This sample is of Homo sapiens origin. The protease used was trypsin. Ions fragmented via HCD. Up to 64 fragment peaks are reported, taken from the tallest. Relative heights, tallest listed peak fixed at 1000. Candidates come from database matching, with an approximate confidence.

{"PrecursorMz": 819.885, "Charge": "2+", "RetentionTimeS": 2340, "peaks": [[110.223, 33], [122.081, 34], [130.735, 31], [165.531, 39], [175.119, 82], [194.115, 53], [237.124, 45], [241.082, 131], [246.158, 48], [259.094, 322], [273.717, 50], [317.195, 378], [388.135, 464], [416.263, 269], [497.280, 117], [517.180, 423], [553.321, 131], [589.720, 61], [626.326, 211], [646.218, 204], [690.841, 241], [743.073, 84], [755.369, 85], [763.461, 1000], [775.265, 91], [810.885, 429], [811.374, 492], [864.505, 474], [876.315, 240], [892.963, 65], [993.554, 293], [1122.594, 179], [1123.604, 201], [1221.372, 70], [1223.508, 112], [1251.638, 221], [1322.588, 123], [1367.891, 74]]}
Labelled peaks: 175.119 (y1), 246.158 (y2), 317.195 (y3), 416.263 (y4), 553.321 (y5), 763.461 (y7), 864.505 (y8), 993.554 (y9), 497.280 (y9 2+), 1122.594 (y10), 1251.638 (y11), 626.326 (y11 2+), 690.841 (y12 2+), 755.369 (y13 2+), 259.094 (b2), 388.135 (b3), 517.180 (b4), 646.218 (b5), 775.265 (b6), 876.315 (b7), 1223.508 (b10), 1322.588 (b11), 241.082 (b2-H2O), 810.885 (precursor-H2O 2+), 811.374 (precursor-NH3 2+), 1123.604 (y10 13C)
Proposed peptide: (ac)-SEEEEETPLHVAAR
Match probability: 99%
Also possible: n/a
Chemical formula: C68H107N19O28
Theoretical neutral mass: 1637.7533 Da
Bond coverage: 12 of 13
Protein: Ankyrin repeat and SOCS box protein 10 (ASB10, Q8WXI3)
Position in protein: 211-224
Organism: Homo sapiens